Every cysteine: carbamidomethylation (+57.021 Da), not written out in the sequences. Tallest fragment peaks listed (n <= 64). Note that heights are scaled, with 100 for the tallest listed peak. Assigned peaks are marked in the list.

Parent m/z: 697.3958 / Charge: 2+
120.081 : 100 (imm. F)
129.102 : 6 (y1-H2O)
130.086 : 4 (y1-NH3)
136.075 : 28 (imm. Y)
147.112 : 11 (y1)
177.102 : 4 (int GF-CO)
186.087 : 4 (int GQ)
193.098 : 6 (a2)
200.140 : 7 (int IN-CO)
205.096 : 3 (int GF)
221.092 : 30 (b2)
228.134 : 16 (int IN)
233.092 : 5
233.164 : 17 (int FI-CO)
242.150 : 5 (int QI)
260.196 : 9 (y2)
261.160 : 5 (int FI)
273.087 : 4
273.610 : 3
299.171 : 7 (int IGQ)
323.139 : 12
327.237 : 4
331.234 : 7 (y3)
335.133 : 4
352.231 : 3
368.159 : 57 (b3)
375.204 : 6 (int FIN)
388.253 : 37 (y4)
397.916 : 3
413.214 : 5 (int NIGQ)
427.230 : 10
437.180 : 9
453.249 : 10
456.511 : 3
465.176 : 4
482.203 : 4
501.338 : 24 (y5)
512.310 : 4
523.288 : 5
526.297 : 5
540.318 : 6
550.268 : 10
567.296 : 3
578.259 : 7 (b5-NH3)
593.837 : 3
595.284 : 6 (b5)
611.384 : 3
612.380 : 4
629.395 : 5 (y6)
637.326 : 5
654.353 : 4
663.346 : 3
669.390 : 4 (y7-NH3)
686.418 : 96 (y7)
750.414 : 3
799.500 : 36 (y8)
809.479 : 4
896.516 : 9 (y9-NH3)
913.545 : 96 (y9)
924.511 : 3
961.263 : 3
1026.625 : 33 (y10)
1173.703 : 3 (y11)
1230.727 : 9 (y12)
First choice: YGFINIGQIGALK
ID confidence: very strong
Modifications: none | Calculated mass: 1392.7765 Da | Error: +0.4 ppm | Intensity explained: 83% | Bond coverage: 12 of 12 | Precursor neutral mass: 1392.777 Da | Order not shown by the fragments: none

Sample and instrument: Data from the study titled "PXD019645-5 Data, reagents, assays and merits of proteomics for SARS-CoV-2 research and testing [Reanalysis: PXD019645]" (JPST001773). Cleaved with trypsin. The mass spectrometer used for acquisition was Orbitrap Fusion Lumos.